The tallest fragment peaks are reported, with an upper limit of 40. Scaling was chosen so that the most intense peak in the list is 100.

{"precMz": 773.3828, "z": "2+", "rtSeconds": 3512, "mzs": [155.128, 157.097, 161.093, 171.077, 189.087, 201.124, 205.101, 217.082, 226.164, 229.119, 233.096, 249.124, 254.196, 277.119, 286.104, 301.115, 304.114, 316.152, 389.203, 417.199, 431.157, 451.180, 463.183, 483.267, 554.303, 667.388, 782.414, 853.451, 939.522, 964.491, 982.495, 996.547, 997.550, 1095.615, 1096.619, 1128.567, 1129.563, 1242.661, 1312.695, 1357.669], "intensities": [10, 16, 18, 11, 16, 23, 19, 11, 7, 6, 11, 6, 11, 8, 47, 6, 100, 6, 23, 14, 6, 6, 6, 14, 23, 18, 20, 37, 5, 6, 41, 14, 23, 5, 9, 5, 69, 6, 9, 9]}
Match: TSDIFEADIANDVK(+8)
Conf.: secure, 99%
PTMs: a heavy SILAC label on K14 | Chemical formula: C60[13C]6H104N14[15N]2O26 | Monoisotopic mass: 1544.7450 Da | Explained intensity: 78% | Protein: Unconventional prefoldin RPB5 interactor 1 (URI1, O94763) | Protein positions: 187-200 | Protein's organism: Homo sapiens | Observed mass: 1544.751 Da
Ion assignments: 155.128 [y1], 161.093 [a2], 171.077 [b2-18], 189.087 [b2], 201.124 [int(DI-28)], 229.119 [int(DI)], 249.124 [int(FE-28)], 254.196 [y2], 277.119 [int(FE)], 286.104 [b3-18], 301.115 [int(AND)], 304.114 [b3], 316.152 [int(SDI)], 389.203 [a4], 417.199 [b4], 463.183 [int(FEAD)], 483.267 [y4], 554.303 [y5], 667.388 [y6], 782.414 [y7], 853.451 [y8], 964.491 [y9-18], 982.495 [y9], 1129.563 [y10], 1357.669 [y12]

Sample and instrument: organism=Homo sapiens. The sample: strain: HAP1; material: cells; dose: 5 µM; time: 4 hours; extract: diGly (ubiquitin remnant) peptide enrichment. Proteins were digested with trypsin. Instrument and fragmentation method: Q Exactive Plus, HCD.